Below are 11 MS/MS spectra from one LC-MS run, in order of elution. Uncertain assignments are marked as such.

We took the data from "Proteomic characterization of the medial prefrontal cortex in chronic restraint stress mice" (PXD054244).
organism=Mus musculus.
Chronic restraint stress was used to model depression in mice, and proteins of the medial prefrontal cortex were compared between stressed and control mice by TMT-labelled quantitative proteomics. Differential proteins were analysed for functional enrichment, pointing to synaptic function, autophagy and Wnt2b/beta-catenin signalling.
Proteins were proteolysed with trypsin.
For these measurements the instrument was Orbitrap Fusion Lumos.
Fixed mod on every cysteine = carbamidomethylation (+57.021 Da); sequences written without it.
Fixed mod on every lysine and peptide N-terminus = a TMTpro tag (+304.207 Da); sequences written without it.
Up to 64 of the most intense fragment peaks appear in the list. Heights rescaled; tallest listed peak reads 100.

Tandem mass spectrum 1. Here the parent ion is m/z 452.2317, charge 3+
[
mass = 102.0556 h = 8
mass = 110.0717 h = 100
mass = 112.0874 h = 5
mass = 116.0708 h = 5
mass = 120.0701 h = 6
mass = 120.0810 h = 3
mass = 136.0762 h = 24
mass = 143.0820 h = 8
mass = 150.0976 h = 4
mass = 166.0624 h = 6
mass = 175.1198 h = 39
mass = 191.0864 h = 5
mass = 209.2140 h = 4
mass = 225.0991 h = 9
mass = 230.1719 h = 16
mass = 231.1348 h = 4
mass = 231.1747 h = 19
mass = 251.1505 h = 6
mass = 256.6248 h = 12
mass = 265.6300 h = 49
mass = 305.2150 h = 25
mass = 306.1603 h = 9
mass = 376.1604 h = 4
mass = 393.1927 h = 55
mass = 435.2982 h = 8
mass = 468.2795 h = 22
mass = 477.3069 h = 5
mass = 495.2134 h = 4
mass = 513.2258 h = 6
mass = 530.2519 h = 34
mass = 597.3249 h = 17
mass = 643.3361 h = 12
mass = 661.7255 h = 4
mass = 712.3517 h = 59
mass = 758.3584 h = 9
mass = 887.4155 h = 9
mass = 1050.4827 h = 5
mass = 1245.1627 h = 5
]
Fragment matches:
imm. E: 102.06
imm. H: 110.07
imm. R-NH3: 112.09
imm. Y: 136.08
y1: 175.12
int. HS: 225.10
int. IH: 251.15
y4-H2O++: 256.62
y4++: 265.63
cleaved tag: 305.22
y2: 306.16
y3: 393.19
b1: 468.28
y4-NH3: 513.23
y4: 530.25
b2: 597.32
y5: 643.34
b3: 712.35
y6: 758.36
y7: 887.42
Interpretation: YEDIHSMR
Estimated confidence: very high
Error: +4.5 ppm; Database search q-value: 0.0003

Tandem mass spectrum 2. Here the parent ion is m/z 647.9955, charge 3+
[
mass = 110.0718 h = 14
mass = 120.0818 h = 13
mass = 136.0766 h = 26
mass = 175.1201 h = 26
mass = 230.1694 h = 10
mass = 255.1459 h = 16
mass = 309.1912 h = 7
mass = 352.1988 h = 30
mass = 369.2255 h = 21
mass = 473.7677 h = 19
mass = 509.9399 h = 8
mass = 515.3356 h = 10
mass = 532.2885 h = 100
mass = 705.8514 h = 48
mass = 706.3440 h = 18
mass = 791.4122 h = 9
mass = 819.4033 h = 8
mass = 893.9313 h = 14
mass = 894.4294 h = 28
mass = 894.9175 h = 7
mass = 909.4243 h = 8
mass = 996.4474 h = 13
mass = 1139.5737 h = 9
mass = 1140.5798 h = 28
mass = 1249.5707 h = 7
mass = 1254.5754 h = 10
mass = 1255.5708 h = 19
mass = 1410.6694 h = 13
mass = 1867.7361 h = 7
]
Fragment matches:
imm. F: 120.08
imm. Y: 136.08
y1: 175.12
y2-NH3: 255.15
y3-NH3: 352.20
y3: 369.23
b6++: 473.77
b2-NH3: 515.34
y4: 532.29
b10++: 705.85
y7: 909.42
y8: 996.45
b10: 1410.67
Interpretation: ARPTTDSFDDYPPR
Estimated confidence: high
Error: +4.8 ppm; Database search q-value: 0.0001

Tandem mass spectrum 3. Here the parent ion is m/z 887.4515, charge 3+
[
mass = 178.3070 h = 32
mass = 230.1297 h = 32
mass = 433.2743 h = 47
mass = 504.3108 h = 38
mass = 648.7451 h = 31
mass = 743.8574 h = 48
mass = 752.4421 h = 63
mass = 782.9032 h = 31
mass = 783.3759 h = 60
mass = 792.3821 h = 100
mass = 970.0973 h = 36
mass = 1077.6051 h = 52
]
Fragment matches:
b1: 433.27
b2: 504.31
y15++: 743.86
b4: 752.44
y16-H2O++: 783.38
y16++: 792.38
b7: 1077.61
Interpretation: QAFTPIDPPSGSADVSPAGDRDR
Estimated confidence: low

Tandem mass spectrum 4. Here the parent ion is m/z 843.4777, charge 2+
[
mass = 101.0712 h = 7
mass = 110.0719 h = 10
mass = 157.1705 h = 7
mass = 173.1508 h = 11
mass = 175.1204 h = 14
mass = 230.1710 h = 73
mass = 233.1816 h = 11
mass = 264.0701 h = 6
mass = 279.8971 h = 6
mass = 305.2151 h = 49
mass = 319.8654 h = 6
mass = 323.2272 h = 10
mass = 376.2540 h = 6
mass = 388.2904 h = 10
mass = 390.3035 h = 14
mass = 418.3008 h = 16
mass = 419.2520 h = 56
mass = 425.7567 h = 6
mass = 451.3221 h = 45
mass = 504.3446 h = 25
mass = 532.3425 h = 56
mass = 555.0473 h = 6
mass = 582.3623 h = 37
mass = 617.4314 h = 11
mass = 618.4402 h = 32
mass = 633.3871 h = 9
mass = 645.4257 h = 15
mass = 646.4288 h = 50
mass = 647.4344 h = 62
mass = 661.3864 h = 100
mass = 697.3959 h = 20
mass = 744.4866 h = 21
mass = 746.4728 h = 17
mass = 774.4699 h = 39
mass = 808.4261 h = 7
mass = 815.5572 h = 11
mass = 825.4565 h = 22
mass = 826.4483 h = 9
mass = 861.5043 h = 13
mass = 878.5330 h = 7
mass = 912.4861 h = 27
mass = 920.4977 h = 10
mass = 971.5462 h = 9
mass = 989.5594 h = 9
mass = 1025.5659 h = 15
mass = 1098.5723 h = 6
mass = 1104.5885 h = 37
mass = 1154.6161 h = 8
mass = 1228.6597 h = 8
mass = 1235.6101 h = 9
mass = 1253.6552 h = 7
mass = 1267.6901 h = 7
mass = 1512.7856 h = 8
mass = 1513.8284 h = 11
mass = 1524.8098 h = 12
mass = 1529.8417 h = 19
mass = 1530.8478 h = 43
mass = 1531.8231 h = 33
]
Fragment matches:
imm. Q: 101.07
cleaved tag: 305.22
y1: 451.32
a2: 504.34
b2: 532.34
y2: 582.36
a3: 633.39
b3: 661.39
y3: 697.40
a4: 746.47
b4: 774.47
y4-NH3: 808.43
y4: 825.46
b5: 861.50
y5: 912.49
b6-H2O: 971.55
b6: 989.56
y6: 1025.57
b7: 1104.59
y7: 1154.62
y8: 1267.69
Interpretation: NLELSQDMK
Estimated confidence: very high
Error: +5.5 ppm; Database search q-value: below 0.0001

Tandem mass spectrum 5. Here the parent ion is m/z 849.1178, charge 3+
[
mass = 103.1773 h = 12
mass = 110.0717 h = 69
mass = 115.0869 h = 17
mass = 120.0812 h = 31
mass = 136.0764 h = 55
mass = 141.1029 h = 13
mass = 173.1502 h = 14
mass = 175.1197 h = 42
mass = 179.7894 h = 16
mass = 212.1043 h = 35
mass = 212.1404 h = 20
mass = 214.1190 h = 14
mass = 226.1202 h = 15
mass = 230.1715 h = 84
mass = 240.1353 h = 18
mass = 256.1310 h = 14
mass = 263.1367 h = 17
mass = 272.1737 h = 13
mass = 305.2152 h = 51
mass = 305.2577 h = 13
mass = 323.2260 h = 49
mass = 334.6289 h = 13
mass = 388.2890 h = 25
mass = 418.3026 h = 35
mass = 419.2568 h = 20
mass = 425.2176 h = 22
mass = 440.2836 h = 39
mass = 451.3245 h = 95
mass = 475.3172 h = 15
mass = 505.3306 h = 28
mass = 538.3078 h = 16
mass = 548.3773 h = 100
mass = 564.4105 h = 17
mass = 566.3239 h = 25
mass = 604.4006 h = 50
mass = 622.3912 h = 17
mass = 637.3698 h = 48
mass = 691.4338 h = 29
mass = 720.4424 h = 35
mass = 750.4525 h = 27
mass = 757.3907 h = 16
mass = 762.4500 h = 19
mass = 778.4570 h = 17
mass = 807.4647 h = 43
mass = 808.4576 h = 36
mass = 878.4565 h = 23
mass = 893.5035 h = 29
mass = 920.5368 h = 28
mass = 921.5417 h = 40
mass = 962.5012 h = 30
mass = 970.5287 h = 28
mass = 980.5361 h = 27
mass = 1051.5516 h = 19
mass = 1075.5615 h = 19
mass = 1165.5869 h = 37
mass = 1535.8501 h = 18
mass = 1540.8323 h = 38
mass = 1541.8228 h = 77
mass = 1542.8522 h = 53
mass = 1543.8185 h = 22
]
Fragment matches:
imm. F: 120.08
y1: 175.12
cleaved tag: 305.22
b1: 418.30
b2: 505.33
b3: 604.40
b4: 691.43
y6: 720.44
b5: 778.46
b6: 893.50
b7-H2O: 962.50
b7: 980.54
y9: 1051.55
y10: 1165.59
Interpretation: ISVSSDSVSTLNSEDFVLVSR
Estimated confidence: very high
Error: +2.8 ppm; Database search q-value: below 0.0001

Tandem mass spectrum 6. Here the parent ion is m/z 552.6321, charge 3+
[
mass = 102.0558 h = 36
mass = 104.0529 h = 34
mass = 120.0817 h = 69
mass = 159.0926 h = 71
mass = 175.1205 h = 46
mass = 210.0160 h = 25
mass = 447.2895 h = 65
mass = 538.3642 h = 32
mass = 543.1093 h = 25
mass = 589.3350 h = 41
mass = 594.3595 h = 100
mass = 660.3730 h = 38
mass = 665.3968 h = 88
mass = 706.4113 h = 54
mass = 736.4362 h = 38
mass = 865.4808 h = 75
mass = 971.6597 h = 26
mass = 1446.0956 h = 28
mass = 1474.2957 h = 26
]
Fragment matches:
imm. E: 102.06
imm. M: 104.05
imm. F: 120.08
y1: 175.12
b2: 447.29
y5: 589.34
b3: 594.36
y6: 660.37
b4: 665.40
b5: 736.44
b6: 865.48
Interpretation: AAFAAEMAATIER
Estimated confidence: very high
Error: +4.3 ppm; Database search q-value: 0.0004

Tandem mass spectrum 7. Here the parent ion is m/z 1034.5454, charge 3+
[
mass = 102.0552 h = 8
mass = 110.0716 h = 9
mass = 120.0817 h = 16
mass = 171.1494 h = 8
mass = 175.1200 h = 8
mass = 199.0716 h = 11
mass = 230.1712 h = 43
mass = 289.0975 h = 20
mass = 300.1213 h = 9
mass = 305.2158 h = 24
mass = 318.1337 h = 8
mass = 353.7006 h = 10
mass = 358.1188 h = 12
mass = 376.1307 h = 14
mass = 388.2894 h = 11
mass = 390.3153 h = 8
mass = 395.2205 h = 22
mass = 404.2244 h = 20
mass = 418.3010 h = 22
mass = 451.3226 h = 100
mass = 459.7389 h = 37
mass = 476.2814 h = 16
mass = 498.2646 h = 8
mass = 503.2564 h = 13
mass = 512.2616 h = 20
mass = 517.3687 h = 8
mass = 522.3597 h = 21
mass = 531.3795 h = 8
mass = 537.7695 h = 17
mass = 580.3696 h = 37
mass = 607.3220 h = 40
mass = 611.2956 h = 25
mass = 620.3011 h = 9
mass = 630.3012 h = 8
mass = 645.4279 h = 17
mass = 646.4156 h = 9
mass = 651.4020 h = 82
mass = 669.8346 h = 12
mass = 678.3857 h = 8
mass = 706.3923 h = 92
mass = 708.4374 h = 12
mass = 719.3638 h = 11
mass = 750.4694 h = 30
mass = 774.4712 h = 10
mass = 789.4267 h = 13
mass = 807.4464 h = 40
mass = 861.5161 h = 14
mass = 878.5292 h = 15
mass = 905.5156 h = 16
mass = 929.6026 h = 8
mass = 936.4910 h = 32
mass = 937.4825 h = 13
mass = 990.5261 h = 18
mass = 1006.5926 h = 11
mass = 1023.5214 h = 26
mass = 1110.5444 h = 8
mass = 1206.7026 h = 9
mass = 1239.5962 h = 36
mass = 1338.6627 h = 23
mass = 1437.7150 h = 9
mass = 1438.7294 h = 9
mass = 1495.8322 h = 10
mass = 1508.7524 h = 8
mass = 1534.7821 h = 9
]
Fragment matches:
imm. E: 102.06
int. CQ: 289.10
int. TES-H2O: 300.12
cleaved tag: 305.22
int. TES: 318.13
int. CQS-H2O: 358.12
int. CQS: 376.13
y1: 451.32
b2: 476.28
y2: 580.37
b3: 607.32
y3: 651.40
b4: 706.39
y4: 750.47
b5-H2O: 789.43
b5: 807.45
y5-NH3: 861.52
y5: 878.53
b6: 936.49
y6: 1006.59
b7: 1023.52
b8: 1110.54
y8: 1206.70
b9: 1239.60
b10: 1338.66
b11: 1437.72
b11 M+1: 1438.73
b12: 1508.75
Interpretation: GNMVTESSEVVAVCQSLQQVAEK
Estimated confidence: very high
Error: +3.7 ppm; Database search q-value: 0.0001

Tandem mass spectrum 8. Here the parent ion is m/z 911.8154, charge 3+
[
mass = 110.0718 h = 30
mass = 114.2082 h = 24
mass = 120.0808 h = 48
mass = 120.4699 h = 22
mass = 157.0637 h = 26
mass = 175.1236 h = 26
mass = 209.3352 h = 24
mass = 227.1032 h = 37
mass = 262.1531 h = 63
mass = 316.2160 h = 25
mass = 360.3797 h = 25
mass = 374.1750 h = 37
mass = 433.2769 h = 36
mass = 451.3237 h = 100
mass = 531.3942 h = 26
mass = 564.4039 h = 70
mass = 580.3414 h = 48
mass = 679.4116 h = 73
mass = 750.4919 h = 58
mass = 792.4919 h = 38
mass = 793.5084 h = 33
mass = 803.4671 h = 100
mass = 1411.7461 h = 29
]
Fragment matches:
imm. F: 120.08
int. PE: 227.10
int. PEF: 374.18
b1: 433.28
y1: 451.32
y2: 564.40
b2: 580.34
b3: 679.41
y3: 750.49
b4: 792.49
Interpretation: QFVLQCESDPEFAQWLK
Estimated confidence: high
Error: +4.2 ppm; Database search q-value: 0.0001

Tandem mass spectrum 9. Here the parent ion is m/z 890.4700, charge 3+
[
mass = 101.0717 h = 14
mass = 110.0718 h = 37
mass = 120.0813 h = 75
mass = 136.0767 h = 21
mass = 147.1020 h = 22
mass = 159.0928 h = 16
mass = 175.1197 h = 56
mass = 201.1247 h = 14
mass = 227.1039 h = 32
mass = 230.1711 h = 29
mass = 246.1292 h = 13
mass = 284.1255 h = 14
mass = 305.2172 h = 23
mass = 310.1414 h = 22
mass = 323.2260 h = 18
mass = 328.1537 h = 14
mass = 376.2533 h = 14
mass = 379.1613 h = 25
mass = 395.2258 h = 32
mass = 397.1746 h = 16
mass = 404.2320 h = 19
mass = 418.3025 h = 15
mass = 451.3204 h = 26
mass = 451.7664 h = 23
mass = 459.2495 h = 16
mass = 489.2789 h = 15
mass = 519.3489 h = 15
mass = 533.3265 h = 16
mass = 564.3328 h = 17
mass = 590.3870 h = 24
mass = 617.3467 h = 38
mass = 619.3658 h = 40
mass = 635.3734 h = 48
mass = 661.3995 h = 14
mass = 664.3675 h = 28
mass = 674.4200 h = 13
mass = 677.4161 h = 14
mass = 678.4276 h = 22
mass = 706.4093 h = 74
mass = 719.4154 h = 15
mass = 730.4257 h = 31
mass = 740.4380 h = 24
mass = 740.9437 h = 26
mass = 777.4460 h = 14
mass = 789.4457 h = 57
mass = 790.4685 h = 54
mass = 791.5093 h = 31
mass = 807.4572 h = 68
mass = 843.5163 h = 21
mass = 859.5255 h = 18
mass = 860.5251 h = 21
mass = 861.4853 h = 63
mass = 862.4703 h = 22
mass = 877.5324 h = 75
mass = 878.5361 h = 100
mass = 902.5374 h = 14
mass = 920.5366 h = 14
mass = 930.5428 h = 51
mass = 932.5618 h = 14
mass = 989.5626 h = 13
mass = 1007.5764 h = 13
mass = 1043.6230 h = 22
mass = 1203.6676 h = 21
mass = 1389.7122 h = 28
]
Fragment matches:
imm. Q: 101.07
y1: 175.12
cleaved tag: 305.22
b1: 376.25
y4: 489.28
b3: 564.33
y5: 617.35
b4: 635.37
b5: 706.41
y6: 730.43
b6-H2O: 789.45
b6: 807.46
y7: 843.52
b7-H2O: 902.54
b7: 920.54
y8: 930.54
b8-H2O: 989.56
b8: 1007.58
y9: 1043.62
y10: 1203.67
y12: 1389.71
Interpretation: ATSAATLSCLGECLSLLQQSVR
Estimated confidence: very high
Error: +1.2 ppm; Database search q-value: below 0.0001

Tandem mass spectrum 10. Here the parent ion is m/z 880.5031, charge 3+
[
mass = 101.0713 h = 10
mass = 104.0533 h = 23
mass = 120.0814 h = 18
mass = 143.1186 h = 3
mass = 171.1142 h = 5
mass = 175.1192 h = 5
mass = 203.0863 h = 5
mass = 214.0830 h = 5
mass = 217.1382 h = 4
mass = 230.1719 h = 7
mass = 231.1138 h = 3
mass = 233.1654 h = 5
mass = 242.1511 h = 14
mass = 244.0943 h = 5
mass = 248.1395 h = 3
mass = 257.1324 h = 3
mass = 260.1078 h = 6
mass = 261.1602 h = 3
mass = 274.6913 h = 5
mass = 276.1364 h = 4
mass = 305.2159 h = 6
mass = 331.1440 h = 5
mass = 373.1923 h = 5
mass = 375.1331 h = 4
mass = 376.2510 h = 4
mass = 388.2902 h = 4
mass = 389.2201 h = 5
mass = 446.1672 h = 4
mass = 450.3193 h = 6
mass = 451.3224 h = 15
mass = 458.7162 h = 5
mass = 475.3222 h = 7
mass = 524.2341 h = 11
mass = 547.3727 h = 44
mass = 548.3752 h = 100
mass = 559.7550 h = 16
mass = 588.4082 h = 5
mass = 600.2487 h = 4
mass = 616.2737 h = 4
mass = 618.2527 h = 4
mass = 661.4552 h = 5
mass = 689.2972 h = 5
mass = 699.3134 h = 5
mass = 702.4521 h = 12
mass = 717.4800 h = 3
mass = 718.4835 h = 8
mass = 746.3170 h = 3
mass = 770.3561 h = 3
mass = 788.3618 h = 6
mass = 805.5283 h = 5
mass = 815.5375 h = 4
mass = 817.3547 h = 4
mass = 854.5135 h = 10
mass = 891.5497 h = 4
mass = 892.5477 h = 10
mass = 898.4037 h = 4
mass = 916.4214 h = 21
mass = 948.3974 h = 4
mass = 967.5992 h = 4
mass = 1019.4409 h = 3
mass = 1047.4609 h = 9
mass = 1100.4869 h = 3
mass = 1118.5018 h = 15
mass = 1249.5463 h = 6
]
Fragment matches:
imm. Q: 101.07
y1: 175.12
cleaved tag: 305.22
b1: 376.25
b2: 475.32
b3: 588.41
b4: 702.45
b5: 815.54
y7: 854.51
y8: 967.60
Interpretation: AVLNLQDGVNACILPLLQIDR
Estimated confidence: high
Error: +2.8 ppm; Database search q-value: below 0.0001

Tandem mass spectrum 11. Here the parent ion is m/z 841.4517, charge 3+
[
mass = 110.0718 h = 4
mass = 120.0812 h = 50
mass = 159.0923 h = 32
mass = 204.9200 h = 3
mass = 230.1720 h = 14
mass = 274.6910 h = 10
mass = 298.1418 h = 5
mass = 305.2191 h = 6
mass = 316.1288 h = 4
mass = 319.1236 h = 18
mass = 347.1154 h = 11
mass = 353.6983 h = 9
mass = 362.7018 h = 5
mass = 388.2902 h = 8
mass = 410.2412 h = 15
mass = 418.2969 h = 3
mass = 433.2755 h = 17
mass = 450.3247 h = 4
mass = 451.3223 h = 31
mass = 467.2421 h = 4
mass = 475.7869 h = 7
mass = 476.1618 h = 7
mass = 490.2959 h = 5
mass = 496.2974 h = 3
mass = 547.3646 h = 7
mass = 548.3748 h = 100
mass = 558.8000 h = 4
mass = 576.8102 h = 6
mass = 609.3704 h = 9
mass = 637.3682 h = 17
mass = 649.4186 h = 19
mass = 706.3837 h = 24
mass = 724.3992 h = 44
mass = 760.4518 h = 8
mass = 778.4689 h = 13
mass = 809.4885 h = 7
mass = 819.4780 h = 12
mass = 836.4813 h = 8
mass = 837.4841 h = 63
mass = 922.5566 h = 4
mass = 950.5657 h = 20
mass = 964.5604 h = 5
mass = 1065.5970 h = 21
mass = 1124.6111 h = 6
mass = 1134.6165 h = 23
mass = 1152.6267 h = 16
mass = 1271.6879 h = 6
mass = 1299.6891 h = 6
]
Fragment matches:
imm. F: 120.08
imm. W: 159.09
y2++: 274.69
int. WE: 316.13
b1: 433.28
y1: 451.32
int. CWE: 476.16
b2: 490.30
y2: 548.37
a3: 609.37
b3: 637.37
y3: 649.42
b4-H2O: 706.38
b4: 724.40
y4-H2O: 760.45
y4: 778.47
a5: 809.49
b5-H2O: 819.48
b5: 837.48
b6: 950.57
b7: 1065.60
b8-H2O: 1134.62
b8: 1152.63
b9: 1299.69
Interpretation: QGFSLIDSFVCWETPK
Estimated confidence: very high
Error: +6.4 ppm; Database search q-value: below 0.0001